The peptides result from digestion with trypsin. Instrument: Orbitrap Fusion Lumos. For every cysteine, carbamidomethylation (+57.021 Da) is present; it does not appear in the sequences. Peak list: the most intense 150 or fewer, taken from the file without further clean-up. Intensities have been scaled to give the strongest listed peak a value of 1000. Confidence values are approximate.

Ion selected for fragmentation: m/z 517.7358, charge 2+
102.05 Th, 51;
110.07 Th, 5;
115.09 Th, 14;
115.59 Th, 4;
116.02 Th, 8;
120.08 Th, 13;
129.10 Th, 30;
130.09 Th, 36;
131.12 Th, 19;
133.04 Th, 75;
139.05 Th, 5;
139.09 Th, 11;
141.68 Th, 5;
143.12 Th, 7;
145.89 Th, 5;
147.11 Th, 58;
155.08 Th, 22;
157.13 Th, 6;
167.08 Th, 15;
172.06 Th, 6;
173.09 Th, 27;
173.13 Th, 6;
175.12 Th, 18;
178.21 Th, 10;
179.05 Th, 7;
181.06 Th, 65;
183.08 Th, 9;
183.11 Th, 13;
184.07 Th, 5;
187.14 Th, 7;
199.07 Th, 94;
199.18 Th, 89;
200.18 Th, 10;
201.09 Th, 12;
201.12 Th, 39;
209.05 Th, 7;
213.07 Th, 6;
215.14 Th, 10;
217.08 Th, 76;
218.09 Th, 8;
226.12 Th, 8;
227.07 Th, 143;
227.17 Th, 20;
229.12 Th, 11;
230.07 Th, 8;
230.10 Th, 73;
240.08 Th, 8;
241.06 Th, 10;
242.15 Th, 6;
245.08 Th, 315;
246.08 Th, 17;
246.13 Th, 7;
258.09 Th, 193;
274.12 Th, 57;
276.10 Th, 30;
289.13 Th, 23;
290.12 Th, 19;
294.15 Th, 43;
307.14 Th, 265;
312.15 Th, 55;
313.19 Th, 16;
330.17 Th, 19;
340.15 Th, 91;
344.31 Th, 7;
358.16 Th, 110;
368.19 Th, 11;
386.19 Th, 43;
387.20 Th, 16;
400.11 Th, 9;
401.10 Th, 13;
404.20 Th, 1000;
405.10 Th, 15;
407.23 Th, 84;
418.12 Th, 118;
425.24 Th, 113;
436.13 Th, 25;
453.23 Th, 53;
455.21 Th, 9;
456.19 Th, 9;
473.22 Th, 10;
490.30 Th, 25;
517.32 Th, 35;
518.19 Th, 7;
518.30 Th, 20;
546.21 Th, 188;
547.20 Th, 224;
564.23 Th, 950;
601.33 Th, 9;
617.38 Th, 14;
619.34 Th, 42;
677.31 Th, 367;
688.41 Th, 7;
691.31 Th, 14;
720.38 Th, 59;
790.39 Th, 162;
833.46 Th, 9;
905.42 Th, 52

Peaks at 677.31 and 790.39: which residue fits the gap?
The interval measures 113.08 and matches leucine or isoleucine (L/I), residue mass 113.08.

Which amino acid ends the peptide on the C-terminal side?
Lysine, K.

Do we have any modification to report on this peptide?
Nope.

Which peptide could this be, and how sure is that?
EDLICPCK - 0.99

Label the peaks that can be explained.
404.20 (y3), 564.23 (y4), 677.31 (y5), 245.08 (b2), 307.14 (y2), 547.20 (y4-NH3), 258.09 (int(CP)), 546.21 (y4-H2O), 790.39 (y6), 227.07 (b2-H2O), 418.12 (int(CPC)), 358.16 (b3), 340.15 (b3-H2O), 199.18 (int(LI-CO)), 217.08 (a2), 133.04 (imm(C(cam))), 230.10 (int(CP-CO)), 147.11 (y1), 274.12 (int(IC)), 453.23 (b4-H2O), 905.42 (y7), 102.05 (a1), 386.19 (y3-H2O), 201.12 (int(DL-CO)), 130.09 (y1-NH3), 129.10 (y1-H2O), 289.13 (y2-H2O), 227.17 (int(LI)), 330.17 (a3), 290.12 (y2-NH3), 246.08 (b2 M+1), 387.20 (int(LIC)), 229.12 (int(DL)), 200.18 (int(LI-CO) M+1), 218.09 (a2 M+1), 246.13 (int(IC-CO))

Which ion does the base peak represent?
The ion y3 gives the peak at m/z 404.20; it corresponds to the last 3 residues (PCK), charge 1+.

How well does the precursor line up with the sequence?
The computed m/z is 517.7359; the error is therefore -0.2 ppm.